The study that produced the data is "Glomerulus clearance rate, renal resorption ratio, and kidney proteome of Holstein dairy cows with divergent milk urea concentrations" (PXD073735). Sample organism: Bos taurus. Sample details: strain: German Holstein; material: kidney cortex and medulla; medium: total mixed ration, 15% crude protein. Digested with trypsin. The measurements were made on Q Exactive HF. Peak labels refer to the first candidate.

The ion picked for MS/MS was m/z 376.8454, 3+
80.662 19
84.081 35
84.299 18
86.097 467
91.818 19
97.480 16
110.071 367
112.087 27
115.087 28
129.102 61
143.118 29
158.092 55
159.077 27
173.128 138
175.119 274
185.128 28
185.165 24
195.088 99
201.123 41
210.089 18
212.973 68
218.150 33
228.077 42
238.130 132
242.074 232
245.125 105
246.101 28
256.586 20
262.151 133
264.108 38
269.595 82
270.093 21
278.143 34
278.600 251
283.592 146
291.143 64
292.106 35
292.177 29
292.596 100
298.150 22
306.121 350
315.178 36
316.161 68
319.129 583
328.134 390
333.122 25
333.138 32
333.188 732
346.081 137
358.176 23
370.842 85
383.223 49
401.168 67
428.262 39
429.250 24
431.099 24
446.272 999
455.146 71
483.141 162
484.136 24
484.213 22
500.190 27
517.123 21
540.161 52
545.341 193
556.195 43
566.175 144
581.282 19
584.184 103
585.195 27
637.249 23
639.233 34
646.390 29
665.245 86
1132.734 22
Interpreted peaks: 446.272 is y(4); 333.188 is y(3); 86.097 is Imm-L/I; 110.071 is Imm-H; 175.119 is y(1); 242.074 is b(4)^2+; 545.341 is y(5); 483.141 is b(4); 283.592 is b(5)-18^2+; 566.175 is b(5)-18; 173.128 is int(TV-28); 346.081 is b(3); 262.151 is y(2); 245.125 is y(2)-17; 584.184 is b(5); 292.596 is b(5)^2+; 195.088 is b(2); 665.245 is b(6)-18; 370.842 is prec-18^3+; 455.146 is a(4); 316.161 is y(3)-17; 158.092 is y(1)-17; 383.223 is y(7)-18^2+; 556.195 is a(5); 201.123 is int(TV); 428.262 is y(4)-18; 315.178 is y(3)-18; 646.390 is y(6); 185.128 is int(IA); 112.087 is Imm-R-17; 159.077 is int(AS); 429.250 is y(4)-17
Candidate: HGC(+47.98)HTVIASR
Conf.: 90%
Could also be: none
Elemental formula: C44H73N17O16S | Precursor mass error: +0.2 ppm | Share of listed intensity explained: 64% | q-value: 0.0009 | Organism: Bos taurus | Stretches of unproven order: H1-G2